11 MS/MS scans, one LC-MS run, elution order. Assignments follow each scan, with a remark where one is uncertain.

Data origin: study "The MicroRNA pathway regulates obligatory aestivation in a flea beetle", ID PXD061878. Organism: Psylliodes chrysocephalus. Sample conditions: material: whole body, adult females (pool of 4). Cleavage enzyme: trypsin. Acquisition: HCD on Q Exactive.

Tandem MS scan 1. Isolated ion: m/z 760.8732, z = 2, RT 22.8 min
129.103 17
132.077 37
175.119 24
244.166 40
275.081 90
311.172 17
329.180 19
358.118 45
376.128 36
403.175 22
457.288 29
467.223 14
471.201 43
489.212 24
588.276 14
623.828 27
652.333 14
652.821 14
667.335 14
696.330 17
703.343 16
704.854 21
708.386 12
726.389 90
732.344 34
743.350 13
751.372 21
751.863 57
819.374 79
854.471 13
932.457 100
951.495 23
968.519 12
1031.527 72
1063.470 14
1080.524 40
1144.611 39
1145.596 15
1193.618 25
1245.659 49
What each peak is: 175.12 -> y1 | 467.22 -> y3 | 732.34 -> y5 | 819.37 -> y6 | 932.46 -> y7 | 1031.53 -> y8 | 1144.61 -> y9 | 1245.66 -> y10 | 703.34 -> y11²⁺ | 275.08 -> b2 | 376.13 -> b3 | 489.21 -> b4 | 588.28 -> b5 | 358.12 -> b3-H2O | 471.20 -> b4-H2O | 751.86 -> parent-NH3²⁺
Call: NC(cam)TLVLSHQYER isolated at M+1
Probability: 99%
Mods: carbamidomethylation on C2
Formula: C64H102N20O21S
Protein's organism: Psylliodes chrysocephalus
Order not fixed by the main ion series: H8-Q9, Y10-E11

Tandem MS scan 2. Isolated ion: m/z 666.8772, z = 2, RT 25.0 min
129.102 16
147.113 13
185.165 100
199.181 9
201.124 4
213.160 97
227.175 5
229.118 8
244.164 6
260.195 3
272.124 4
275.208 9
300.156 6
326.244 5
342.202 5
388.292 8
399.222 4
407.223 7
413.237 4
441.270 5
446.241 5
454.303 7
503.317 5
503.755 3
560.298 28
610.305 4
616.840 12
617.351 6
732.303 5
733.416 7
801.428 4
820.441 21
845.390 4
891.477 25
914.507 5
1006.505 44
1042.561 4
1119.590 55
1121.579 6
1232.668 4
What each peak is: 147.11 -> y1 | 275.21 -> y2 | 388.29 -> y3 | 503.32 -> y4 | 820.44 -> y7 | 891.48 -> y8 | 446.24 -> y8²⁺ | 1006.51 -> y9 | 503.76 -> y9²⁺ | 1119.59 -> y10 | 560.30 -> y10²⁺ | 1232.67 -> y11 | 616.84 -> y11²⁺ | 213.16 -> b2 | 326.24 -> b3 | 441.27 -> b4 | 129.10 -> y1-H2O | 185.17 -> a2 | 199.18 -> internal LL-CO | 201.12 -> internal LD-CO | 227.18 -> internal LL | 229.12 -> internal LD | 300.16 -> internal LDA | 342.20 -> internal LLD | 413.24 -> internal LLDA
Call: VLLDASTEDIKK isolated at M+1
Probability: 99%
Mods: none
Formula: C58H102N14O21
Protein's organism: Psylliodes chrysocephalus
Order not fixed by the main ion series: S6-E8

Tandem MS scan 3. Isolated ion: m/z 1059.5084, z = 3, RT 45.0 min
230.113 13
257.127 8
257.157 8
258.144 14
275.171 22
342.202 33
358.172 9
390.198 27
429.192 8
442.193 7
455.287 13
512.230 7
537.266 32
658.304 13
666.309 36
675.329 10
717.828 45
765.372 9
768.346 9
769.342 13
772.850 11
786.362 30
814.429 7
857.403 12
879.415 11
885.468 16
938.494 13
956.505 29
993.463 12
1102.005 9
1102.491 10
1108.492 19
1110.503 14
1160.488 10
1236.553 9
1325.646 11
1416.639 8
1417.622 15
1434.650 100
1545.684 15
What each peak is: 275.17 -> y2 | 390.20 -> y3 | 537.27 -> y4 | 666.31 -> y5 | 765.37 -> y6 | 879.42 -> y7 | 993.46 -> y8 | 1108.49 -> y9 | 1236.55 -> y10 | 1434.65 -> y12 | 717.83 -> y12²⁺ | 1110.50 -> y19²⁺ | 342.20 -> b3 | 455.29 -> b4 | 814.43 -> b9 | 885.47 -> b10 | 956.51 -> b11 | 258.14 -> y2-NH3 | 1416.64 -> y12-H2O | 1417.62 -> y12-NH3 | 1545.68 -> y13-NH3 | 772.85 -> y13-H2O²⁺ | 938.49 -> b11-H2O | 230.11 -> internal TQ | 358.17 -> internal TQQ | 442.19 -> internal PTQD | 658.30 -> internal PTTETQ
Call: LVELSTGGGAAPTTETQQPTQDNNVEFDQK isolated at M+1
Probability: 99%
Mods: none
Formula: C133H211N37O53
Protein's organism: Psylliodes chrysocephalus
Order not fixed by the main ion series: L1-E3, S5-G9, P12-Q18, P19-T20, Q29-K30

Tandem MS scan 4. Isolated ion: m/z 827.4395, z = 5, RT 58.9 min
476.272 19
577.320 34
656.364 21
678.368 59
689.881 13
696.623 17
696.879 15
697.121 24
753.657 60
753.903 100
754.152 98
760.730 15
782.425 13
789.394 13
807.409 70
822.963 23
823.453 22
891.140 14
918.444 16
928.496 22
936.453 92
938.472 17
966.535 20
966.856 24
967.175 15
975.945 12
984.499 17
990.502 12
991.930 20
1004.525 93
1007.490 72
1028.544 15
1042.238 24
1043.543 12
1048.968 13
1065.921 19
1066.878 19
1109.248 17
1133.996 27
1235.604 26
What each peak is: 476.27 -> y4 | 577.32 -> y5 | 678.37 -> y6 | 807.41 -> y7 | 936.45 -> y8 | 1007.49 -> y9 | 1235.60 -> y11 | 656.36 -> b6 | 822.96 -> b14²⁺ | 928.50 -> b24³⁺ | 1004.53 -> b26³⁺ | 1042.24 -> b27³⁺ | 789.39 -> y7-H2O | 918.44 -> y8-H2O
Call: VVVKDDLKEETLFKPEETSKPQEIIDIAEETTTEVK isolated at M+2
Probability: 90%
Mods: none
Formula: C182H300N42O66
Protein's organism: Psylliodes chrysocephalus
Order not fixed by the main ion series: V1-D6, L7-K14, P15-I24, T33-K36

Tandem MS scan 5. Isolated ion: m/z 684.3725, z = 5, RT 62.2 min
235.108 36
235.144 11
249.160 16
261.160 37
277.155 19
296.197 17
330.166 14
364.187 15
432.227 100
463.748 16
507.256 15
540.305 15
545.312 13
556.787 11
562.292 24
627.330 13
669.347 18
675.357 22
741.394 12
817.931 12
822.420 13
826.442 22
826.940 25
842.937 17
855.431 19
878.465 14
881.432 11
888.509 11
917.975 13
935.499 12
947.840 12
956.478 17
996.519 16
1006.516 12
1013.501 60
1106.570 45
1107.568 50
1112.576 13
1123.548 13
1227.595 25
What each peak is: 741.39 -> y6 | 855.43 -> y7 | 956.48 -> y8 | 1013.50 -> y9 | 507.26 -> y9²⁺ | 1112.58 -> y10 | 556.79 -> y10²⁺ | 1227.60 -> y11 | 826.44 -> y15²⁺ | 947.84 -> y26³⁺ | 888.51 -> b9 | 826.94 -> b15²⁺ | 296.20 -> b3-H2O | 817.93 -> b15-H2O²⁺ | 330.17 -> internal TID | 364.19 -> internal SLY | 540.31 -> internal PITID
Call: LSLYVALAGIKPHQ(deam)C(cam)LPITIDVGTNNETHLK isolated at M+1
Probability: 70%
Other possibilities: LSLYVALAGIKPHQC(cam)LPITIDVGTNNETHLK isolated at M+2, 15%
The 1 Da shift has two readings: isotope or deamidation.
Protein's organism: Psylliodes chrysocephalus

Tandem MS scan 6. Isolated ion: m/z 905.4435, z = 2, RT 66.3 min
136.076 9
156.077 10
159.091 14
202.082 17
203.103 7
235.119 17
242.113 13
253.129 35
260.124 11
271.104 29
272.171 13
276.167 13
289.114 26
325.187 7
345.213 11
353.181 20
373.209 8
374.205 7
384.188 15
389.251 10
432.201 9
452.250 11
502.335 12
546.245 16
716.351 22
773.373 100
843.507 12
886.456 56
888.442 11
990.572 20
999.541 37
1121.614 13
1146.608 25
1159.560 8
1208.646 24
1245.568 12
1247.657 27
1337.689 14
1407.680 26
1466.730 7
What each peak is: 272.17 -> y2 | 432.20 -> y3 | 546.25 -> y4 | 716.35 -> y6 | 773.37 -> y7 | 886.46 -> y8 | 999.54 -> y9 | 1146.61 -> y10 | 1247.66 -> y11 | 1407.68 -> y12 | 202.08 -> b2 | 289.11 -> b3 | 271.10 -> b3-H2O | 384.19 -> b4-H2O
Call: SNSLC(cam)TFLLGGINC(cam)PR isolated at M+1
Probability: 99%
Mods: carbamidomethylation on C5 and carbamidomethylation on C14
Formula: C76H125N23O24S2
Protein's organism: Psylliodes chrysocephalus
Order not fixed by the main ion series: S1-N2, G11-I12, P15-R16

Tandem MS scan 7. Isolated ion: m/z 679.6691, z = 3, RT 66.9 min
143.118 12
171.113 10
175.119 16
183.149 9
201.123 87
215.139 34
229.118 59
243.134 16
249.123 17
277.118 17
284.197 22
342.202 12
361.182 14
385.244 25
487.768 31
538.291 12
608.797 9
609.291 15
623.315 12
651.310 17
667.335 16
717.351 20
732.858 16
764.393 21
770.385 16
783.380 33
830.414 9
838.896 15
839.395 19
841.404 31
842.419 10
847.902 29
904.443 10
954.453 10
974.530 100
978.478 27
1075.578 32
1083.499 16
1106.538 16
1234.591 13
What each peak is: 175.12 -> y1 | 361.18 -> y3 | 623.32 -> y5 | 770.39 -> y6 | 978.48 -> y8 | 1106.54 -> y9 | 1234.59 -> y10 | 667.34 -> y11²⁺ | 732.86 -> y12²⁺ | 783.38 -> y13²⁺ | 847.90 -> y14²⁺ | 904.44 -> y15²⁺ | 229.12 -> b2 | 342.20 -> b3 | 608.80 -> y10-H2O²⁺ | 609.29 -> y10-NH3²⁺ | 838.90 -> y14-H2O²⁺ | 839.40 -> y14-NH3²⁺ | 201.12 -> a2 | 215.14 -> internal IE-CO | 243.13 -> internal IE
Call: DLIETMVQQHAFYVGER isolated at M+1
Probability: 99%
Mods: none
Formula: C90H138N24O28S
Protein's organism: Psylliodes chrysocephalus
Order not fixed by the main ion series: D1-L2, H10-A11, Y13-V14, G15-E16

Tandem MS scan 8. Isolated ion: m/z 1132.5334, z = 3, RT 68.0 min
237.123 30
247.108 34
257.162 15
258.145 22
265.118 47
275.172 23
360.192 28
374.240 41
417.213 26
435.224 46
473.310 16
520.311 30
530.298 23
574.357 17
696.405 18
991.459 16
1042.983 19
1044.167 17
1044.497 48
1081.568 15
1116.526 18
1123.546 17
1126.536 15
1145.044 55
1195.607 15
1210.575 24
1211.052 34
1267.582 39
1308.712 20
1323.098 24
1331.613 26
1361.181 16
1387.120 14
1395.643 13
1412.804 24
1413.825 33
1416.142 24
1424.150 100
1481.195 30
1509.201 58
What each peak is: 275.17 -> y2 | 374.24 -> y3 | 473.31 -> y4 | 574.36 -> y5 | 1081.57 -> y9 | 1195.61 -> y10 | 1308.71 -> y11 | 1042.98 -> y17²⁺ | 1116.53 -> y18²⁺ | 1145.04 -> y19²⁺ | 1210.58 -> y20²⁺ | 1267.58 -> y21²⁺ | 1331.61 -> y22²⁺ | 1395.64 -> y23²⁺ | 1424.15 -> y24²⁺ | 1509.20 -> y26²⁺ | 1044.17 -> y27³⁺ | 265.12 -> b2 | 435.22 -> b4 | 257.16 -> y2-H2O | 258.15 -> y2-NH3 | 1323.10 -> y22-NH3²⁺ | 1387.12 -> y23-NH3²⁺ | 247.11 -> b2-H2O | 360.19 -> b3-H2O | 417.21 -> b4-H2O | 530.30 -> b5-H2O | 237.12 -> a2 | 1126.54 -> parent-NH3³⁺ | 1044.50 -> y27³⁺ isotope
Call: YTIGLGQQNMGFC(cam)TDREDINSFC(cam)LTVVQK isolated at M+1
Probability: 99%
Mods: carbamidomethylation on C13 and carbamidomethylation on C23
Formula: C145H228N40O48S3
Protein's organism: Psylliodes chrysocephalus
Order not fixed by the main ion series: Y1-T2, C13-D18, S21-L24, Q28-K29

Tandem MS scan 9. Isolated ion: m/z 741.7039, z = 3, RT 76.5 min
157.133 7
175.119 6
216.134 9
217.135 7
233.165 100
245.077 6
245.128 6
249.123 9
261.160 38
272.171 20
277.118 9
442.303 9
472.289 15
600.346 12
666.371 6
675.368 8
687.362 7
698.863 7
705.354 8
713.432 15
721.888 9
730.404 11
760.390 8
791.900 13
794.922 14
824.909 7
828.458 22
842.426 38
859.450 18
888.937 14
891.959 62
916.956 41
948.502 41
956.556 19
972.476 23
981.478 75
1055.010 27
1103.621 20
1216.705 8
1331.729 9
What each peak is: 175.12 -> y1 | 272.17 -> y2 | 472.29 -> y4 | 600.35 -> y5 | 713.43 -> y6 | 828.46 -> y7 | 956.56 -> y8 | 1103.62 -> y9 | 1216.71 -> y10 | 1331.73 -> y11 | 666.37 -> y11²⁺ | 730.40 -> y12²⁺ | 794.92 -> y13²⁺ | 859.45 -> y14²⁺ | 916.96 -> y15²⁺ | 981.48 -> y16²⁺ | 1055.01 -> y17²⁺ | 261.16 -> b2 | 721.89 -> y12-NH3²⁺ | 972.48 -> y16-H2O²⁺ | 233.17 -> a2 | 245.08 -> internal ED | 249.12 -> internal FE-CO | 277.12 -> internal FE
Call: LFEDEEQDLFKDLQSLPR isolated at M+1
Probability: 99%
Mods: none
Formula: C99H152N24O34
Protein's organism: Psylliodes chrysocephalus
Order not fixed by the main ion series: S15-L16

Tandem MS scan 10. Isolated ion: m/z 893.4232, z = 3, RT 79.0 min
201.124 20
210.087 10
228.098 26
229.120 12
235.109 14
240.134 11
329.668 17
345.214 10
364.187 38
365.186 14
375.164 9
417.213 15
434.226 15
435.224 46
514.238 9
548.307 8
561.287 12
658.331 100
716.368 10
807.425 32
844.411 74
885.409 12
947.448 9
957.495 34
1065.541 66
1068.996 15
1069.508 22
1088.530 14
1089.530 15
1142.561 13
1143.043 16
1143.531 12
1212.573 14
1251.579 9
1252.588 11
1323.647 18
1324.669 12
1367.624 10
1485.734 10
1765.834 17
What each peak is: 561.29 -> y4 | 658.33 -> y5 | 329.67 -> y5²⁺ | 844.41 -> y6 | 957.50 -> y7 | 1088.53 -> y8 | 1251.58 -> y9 | 228.10 -> b3-H2O | 375.16 -> b4-H2O | 1089.53 -> y8 isotope | 1252.59 -> y9 isotope
Call: GSTFFGGEKPGMIDYMIWPWAER isolated at M+3
Probability: 90%
Mods: none
Formula: C125H175N29O33S2
Protein's organism: Psylliodes chrysocephalus
Order not fixed by the main ion series: G1-D14, W20-R23

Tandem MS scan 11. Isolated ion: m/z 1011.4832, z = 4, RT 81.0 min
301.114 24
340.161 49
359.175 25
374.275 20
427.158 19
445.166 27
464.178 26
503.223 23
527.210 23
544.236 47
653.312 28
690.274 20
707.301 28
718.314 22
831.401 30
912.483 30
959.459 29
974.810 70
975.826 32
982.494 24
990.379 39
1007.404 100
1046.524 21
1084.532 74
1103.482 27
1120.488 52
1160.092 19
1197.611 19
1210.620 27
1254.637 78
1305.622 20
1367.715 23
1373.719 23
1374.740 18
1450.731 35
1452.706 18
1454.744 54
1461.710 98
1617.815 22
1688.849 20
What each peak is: 374.28 -> y3 | 912.48 -> y7 | 1084.53 -> y9 | 1197.61 -> y10 | 1254.64 -> y11 | 1367.72 -> y12 | 1454.74 -> y13 | 1617.82 -> y14 | 1688.85 -> y15 | 982.49 -> y17²⁺ | 1046.52 -> y18²⁺ | 1160.09 -> y20²⁺ | 1210.62 -> y21²⁺ | 1461.71 -> y26²⁺ | 974.81 -> y26³⁺ | 445.17 -> b5 | 544.24 -> b6 | 707.30 -> b7 | 1007.40 -> b10 | 1120.49 -> b11 | 1452.71 -> y26-H2O²⁺ | 427.16 -> b5-H2O | 527.21 -> b6-NH3 | 690.27 -> b7-NH3 | 990.38 -> b10-NH3 | 301.11 -> internal NAD | 340.16 -> internal PGGQ | 464.18 -> internal YGNE | 503.22 -> internal PGGQY
Call: SGNADVYGNEIPGGQYTNLQFQAYSLGLGDFFEDVKK isolated at M+1
Probability: 98%
Mods: none
Formula: C182H265N45O60
Protein's organism: Psylliodes chrysocephalus
Order not fixed by the main ion series: S1-D5, G8-E10, P12-Y16, N18-L19, F21-Q22, G29-D30, F31-D34, V35-K37